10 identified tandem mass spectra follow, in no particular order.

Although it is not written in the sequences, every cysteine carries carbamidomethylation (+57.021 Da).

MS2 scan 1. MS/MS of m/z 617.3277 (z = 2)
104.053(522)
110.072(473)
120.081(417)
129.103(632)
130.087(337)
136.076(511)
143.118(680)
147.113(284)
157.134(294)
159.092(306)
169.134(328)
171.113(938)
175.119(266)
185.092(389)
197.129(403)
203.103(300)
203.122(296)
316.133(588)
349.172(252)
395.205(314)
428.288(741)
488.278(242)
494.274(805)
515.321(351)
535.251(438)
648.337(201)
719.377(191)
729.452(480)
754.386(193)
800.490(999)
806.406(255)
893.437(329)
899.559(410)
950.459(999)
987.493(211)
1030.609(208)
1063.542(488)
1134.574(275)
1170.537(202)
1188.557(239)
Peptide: VALGSSALWSDK
Posterior probability: 99%
Next best: none
Precursor error: +0.6 ppm
Intensity explained: 39%
Cleavages seen: 10 of 11
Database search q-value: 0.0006
Protein's organism: Trypanosoma brucei
Residues the ladder does not order: S10-D11
Fragment matches: 147.11 y1, 349.17 y3, 535.25 y4, 648.34 y5, 719.38 y6, 806.41 y7, 893.44 y8, 950.46 y9, 1063.54 y10, 1134.57 y11, 171.11 b2, 129.10 y1-18, 130.09 y1-17, 143.12 a2, 159.09 immonium W

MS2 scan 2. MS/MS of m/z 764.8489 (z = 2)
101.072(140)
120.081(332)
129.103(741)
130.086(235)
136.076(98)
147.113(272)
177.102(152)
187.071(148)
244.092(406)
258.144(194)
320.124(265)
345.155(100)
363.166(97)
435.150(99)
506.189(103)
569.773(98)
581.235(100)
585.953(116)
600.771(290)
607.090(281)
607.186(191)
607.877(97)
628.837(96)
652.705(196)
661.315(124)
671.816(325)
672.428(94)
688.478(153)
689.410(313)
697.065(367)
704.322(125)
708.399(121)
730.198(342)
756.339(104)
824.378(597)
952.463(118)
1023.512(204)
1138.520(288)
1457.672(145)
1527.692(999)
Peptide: ADGFDAKYEEQQK
Posterior probability: 99%
Next best: none
Precursor error: -0.6 ppm
Intensity explained: 50%
Cleavages seen: 8 of 12
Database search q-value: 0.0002
Protein's organism: Trypanosoma brucei
Residues the ladder does not order: A1-D2, E9-Q12
Fragment matches: 147.11 y1, 661.32 y5, 824.38 y6, 952.46 y7, 1023.51 y8, 569.77 y9(2+), 671.82 y11(2+), 187.07 b2, 244.09 b3, 506.19 b5, 129.10 y1-18, 130.09 y1-17, 258.14 y2-17, 756.34 precursor-17(2+), 320.12 internal DGF, 435.15 internal DGFD, 101.07 immonium Q, 120.08 immonium F, 136.08 immonium Y

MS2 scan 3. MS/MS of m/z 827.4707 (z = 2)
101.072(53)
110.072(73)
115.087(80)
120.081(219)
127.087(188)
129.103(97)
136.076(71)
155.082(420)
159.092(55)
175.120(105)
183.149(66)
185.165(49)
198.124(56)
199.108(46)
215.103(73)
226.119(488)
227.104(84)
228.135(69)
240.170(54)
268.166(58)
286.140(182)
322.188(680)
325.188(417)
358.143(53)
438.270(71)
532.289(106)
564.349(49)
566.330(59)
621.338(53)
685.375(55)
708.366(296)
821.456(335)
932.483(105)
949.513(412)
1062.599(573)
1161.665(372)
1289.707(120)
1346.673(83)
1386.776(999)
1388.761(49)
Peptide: GPLPQVLQLSLADFR
Posterior probability: 99%
Next best: none
Precursor error: +1.1 ppm
Intensity explained: 82%
Cleavages seen: 10 of 14
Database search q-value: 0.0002
Protein's organism: Trypanosoma brucei
Residues the ladder does not order: G1-P2, P4-Q5, L11-D13
Fragment matches: 175.12 y1, 322.19 y2, 621.34 y5, 708.37 y6, 821.46 y7, 949.51 y8, 1062.60 y9, 1161.67 y10, 1386.78 y12, 155.08 b2, 268.17 b3, 932.48 y8-17, 685.38 y12-17(2+), 127.09 a2, 240.17 a3, 198.12 internal PQ-28, 226.12 internal PQ, 228.14 internal QV, 325.19 internal PQV, 438.27 internal LPQV, 566.33 internal PQVLQ, 101.07 immonium Q, 120.08 immonium F

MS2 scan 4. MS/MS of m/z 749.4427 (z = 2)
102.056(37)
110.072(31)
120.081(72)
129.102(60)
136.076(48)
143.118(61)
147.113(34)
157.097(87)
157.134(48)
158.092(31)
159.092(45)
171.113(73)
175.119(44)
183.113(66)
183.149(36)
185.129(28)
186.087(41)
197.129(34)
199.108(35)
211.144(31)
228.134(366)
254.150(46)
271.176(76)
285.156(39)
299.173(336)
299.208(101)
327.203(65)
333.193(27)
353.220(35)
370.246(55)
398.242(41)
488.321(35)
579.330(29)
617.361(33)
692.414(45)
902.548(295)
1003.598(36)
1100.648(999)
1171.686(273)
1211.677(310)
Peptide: VGAVAPTPIILFGSR
Posterior probability: 99%
Next best: none
Precursor error: -0.4 ppm
Intensity explained: 76%
Cleavages seen: 9 of 14
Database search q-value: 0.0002
Protein's organism: Trypanosoma brucei
Residues the ladder does not order: V1-G2, P8-I9, L11-S14
Fragment matches: 175.12 y1, 579.33 y5, 692.41 y6, 902.55 y8, 1003.60 y9, 1100.65 y10, 1171.69 y11, 157.10 b2, 228.13 b3, 327.20 b4, 398.24 b5, 158.09 y1-17, 129.10 a2, 299.21 a4, 370.25 a5, 143.12 internal AV-28, 171.11 internal AV, 183.15 internal PI-28, 199.11 internal PT, 211.14 internal PI, 299.17 internal GAVA, 120.08 immonium F

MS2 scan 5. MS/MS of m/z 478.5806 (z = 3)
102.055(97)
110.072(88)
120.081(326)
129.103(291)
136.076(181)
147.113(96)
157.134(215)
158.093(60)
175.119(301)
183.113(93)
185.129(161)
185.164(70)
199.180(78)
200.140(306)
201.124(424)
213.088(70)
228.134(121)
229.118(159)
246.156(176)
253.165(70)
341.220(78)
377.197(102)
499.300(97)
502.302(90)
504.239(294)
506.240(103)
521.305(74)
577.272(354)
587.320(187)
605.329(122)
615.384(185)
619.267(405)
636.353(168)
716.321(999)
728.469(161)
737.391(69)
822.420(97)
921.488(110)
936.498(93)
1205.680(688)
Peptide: KVEFTLPDEEAR
Posterior probability: 99%
Next best: none
Precursor error: +0.1 ppm
Intensity explained: 38%
Cleavages seen: 6 of 11
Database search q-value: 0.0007
Protein's organism: Trypanosoma brucei
Residues the ladder does not order: K1-T5
Fragment matches: 175.12 y1, 246.16 y2, 504.24 y4, 619.27 y5, 716.32 y6, 605.33 b5, 158.09 y1-17, 587.32 b5-18, 102.06 immonium E, 120.08 immonium F

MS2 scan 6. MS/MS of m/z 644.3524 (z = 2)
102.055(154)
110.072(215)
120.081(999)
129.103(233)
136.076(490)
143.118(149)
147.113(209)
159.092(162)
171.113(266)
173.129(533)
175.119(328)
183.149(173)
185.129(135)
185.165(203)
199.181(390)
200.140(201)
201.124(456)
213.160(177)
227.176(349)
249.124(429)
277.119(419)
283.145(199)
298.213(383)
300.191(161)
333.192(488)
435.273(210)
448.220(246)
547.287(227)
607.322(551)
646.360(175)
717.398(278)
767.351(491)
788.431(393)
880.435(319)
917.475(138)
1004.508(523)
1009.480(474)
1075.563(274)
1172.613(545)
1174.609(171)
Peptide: LGLSEAAVVDWK
Posterior probability: 99%
Next best: none
Precursor error: +2.5 ppm
Intensity explained: 30%
Cleavages seen: 11 of 11
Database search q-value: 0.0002
Protein's organism: Trypanosoma brucei
Residues the ladder does not order: none
Fragment matches: 147.11 y1, 333.19 y2, 448.22 y3, 547.29 y4, 646.36 y5, 717.40 y6, 788.43 y7, 917.48 y8, 1004.51 y9, 1174.61 y11, 171.11 b2, 129.10 y1-18, 143.12 a2, 102.06 immonium E, 159.09 immonium W

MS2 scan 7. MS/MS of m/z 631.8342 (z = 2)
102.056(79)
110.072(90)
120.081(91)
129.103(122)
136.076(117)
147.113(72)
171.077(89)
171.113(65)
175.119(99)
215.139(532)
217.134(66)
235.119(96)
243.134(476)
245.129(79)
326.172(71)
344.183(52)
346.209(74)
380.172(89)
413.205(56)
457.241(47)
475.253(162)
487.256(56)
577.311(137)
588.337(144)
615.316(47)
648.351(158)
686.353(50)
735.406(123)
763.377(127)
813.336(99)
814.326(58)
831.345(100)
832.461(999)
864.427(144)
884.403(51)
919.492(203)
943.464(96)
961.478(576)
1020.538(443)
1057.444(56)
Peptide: LETSPFIEQAK
Posterior probability: 99%
Next best: none
Precursor error: -1.2 ppm
Intensity explained: 64%
Cleavages seen: 8 of 10
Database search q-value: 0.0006
Protein's organism: Trypanosoma brucei
Residues the ladder does not order: L1-E2, Q9-A10
Fragment matches: 147.11 y1, 346.21 y3, 475.25 y4, 588.34 y5, 735.41 y6, 832.46 y7, 919.49 y8, 1020.54 y9, 243.13 b2, 344.18 b3, 129.10 y1-18, 457.24 y4-18, 326.17 b3-18, 413.21 b4-18, 215.14 a2, 217.13 internal PF-28, 245.13 internal PF, 487.26 internal PFIE, 615.32 internal PFIEQ, 686.35 internal PFIEQA, 102.06 immonium E, 120.08 immonium F

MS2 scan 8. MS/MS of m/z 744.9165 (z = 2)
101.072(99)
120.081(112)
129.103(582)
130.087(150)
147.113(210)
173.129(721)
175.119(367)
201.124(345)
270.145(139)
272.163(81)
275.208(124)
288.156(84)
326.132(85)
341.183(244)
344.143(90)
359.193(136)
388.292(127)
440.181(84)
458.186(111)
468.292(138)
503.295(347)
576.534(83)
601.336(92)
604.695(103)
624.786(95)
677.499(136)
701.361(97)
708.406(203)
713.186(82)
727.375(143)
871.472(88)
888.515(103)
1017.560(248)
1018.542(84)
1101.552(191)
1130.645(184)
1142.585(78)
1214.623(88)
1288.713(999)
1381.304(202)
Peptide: SISALEQKEDLKK
Posterior probability: 99%
Next best: none
Precursor error: -0.7 ppm
Intensity explained: 63%
Cleavages seen: 8 of 12
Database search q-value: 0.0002
Protein's organism: Trypanosoma brucei
Residues the ladder does not order: S1-I2, Q7-D10
Fragment matches: 147.11 y1, 275.21 y2, 388.29 y3, 888.52 y7, 1017.56 y8, 1130.65 y9, 1288.71 y11, 201.12 b2, 288.16 b3, 359.19 b4, 1101.55 b10, 1214.62 b11, 129.10 y1-18, 130.09 y1-17, 270.15 b3-18, 341.18 b4-18, 173.13 a2, 272.16 internal ISA, 101.07 immonium Q

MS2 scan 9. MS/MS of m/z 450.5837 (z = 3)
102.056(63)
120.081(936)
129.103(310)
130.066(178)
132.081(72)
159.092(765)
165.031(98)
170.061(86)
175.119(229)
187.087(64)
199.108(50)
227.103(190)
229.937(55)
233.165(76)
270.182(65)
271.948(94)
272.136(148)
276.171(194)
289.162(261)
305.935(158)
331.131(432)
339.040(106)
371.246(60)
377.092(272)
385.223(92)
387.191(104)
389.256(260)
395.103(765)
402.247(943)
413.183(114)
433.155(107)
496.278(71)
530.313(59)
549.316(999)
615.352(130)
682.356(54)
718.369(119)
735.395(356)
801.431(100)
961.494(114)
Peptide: FKIPEWFLNR
Posterior probability: 99%
Next best: none
Precursor error: +0.1 ppm
Intensity explained: 66%
Cleavages seen: 7 of 9
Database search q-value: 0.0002
Protein's organism: Trypanosoma brucei
Residues the ladder does not order: F1-K2, P4-E5
Fragment matches: 175.12 y1, 289.16 y2, 402.25 y3, 549.32 y4, 735.40 y5, 961.49 y7, 276.17 b2, 389.26 b3, 615.35 b5, 801.43 b6, 272.14 y2-17, 385.22 y3-17, 718.37 y5-17, 371.25 b3-18, 199.11 internal PE-28, 227.10 internal PE, 413.18 internal PEW, 102.06 immonium E, 120.08 immonium F, 159.09 immonium W

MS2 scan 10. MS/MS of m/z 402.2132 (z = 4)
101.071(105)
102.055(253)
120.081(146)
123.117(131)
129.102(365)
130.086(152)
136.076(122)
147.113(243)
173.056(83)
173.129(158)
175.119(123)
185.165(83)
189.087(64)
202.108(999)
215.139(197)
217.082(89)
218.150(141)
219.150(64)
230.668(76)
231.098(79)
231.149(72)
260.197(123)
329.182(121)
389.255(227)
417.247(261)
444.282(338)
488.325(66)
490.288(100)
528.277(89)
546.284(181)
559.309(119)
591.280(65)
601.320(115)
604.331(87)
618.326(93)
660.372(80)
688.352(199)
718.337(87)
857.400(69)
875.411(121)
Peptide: KKDSEASEIQTELK
Posterior probability: 90%
Next best: none
Precursor error: -1.3 ppm
Intensity explained: 26%
Cleavages seen: 5 of 13
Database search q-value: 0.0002
Protein's organism: Trypanosoma brucei
Residues the ladder does not order: D3-E8, I9-Q10, T11-E12
Fragment matches: 147.11 y1, 260.20 y2, 490.29 y4, 129.10 b2(2+), 875.41 b8, 130.09 y1-17, 601.32 y5-17, 857.40 b8-18, 101.07 immonium Q, 102.06 immonium E

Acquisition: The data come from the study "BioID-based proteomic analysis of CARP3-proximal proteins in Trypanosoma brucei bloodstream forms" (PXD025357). The analysed material came from Trypanosoma brucei. Digested with trypsin. Which instrument? Q Exactive. Multiply charged fragments may be listed at their singly charged m/z, since the data were charge-deconvoluted.